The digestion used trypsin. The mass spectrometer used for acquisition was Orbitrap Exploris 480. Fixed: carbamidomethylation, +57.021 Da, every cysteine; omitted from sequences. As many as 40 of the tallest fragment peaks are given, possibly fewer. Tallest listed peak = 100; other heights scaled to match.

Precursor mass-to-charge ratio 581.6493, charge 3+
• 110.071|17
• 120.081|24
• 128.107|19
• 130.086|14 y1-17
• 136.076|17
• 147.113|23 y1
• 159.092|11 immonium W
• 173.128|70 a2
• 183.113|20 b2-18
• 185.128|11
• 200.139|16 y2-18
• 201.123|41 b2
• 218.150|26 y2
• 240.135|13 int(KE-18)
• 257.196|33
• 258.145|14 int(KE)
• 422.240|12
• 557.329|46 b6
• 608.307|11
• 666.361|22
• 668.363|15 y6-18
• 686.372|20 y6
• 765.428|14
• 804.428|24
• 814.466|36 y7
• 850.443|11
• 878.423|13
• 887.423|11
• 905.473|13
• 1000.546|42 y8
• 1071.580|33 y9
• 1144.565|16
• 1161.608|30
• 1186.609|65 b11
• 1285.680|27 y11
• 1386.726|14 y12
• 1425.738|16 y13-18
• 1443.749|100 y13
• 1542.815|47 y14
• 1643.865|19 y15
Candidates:
#1 VTVGTVDAWKEPLEAK - very high, 99%
PTMs: none
Calculated monoisotopic mass: 1741.9251 Da
Precursor error: +0.6 ppm
Backbone bonds with an ion: 13 of 15
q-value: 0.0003
Neutral mass: 1741.926 Da
Order not shown by the fragments: P12-E14